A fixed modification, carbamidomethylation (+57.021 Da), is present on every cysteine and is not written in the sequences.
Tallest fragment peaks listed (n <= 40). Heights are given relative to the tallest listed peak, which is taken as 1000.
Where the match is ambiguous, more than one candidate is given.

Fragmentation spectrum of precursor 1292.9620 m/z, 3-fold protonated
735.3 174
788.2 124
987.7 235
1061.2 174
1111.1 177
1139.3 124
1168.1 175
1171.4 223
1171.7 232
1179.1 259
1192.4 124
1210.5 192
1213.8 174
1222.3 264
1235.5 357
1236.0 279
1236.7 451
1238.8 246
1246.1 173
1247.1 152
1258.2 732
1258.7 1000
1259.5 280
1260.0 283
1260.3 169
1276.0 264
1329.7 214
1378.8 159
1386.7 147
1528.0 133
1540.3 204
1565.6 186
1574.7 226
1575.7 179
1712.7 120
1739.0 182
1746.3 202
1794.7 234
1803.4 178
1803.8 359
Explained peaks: 735.3 y6, 1258.7 y13, 1329.7 y14, 1386.7 y15, 1574.7 y17, 1540.3 y31^2+, 1238.8 b13, 1739.0 b18, 1246.1 b25^2+, 1746.3 b37^2+, 1803.8 b38^2+, 1061.2 y22-H2O^2+, 1171.7 b24-H2O^2+, 788.2 y17^2+ or y7-H2O, 1259.5 y13 iso1, 1575.7 y17 iso1
Putative IDs:
  GSNGSAPVKPTNQATLNTSSNLYGMGAPGGGLAAGYQDPR (prob. 90%)
Intensity explained: 42%; Bonds covered: 10 of 39; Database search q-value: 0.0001

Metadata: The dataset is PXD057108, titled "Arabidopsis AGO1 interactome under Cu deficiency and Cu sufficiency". Material from Arabidopsis thaliana was analysed. The sample: strain: Col-0; material: seedlings; time: 12 days growth; extract: Strep-Tactin affinity purification of TST-AGO1 complexes. Digest: trypsin. The fragmentation method was CID, and the measurements were made on Orbitrap Fusion. Fragment masses are of low resolution, good to about 0.5 m/z.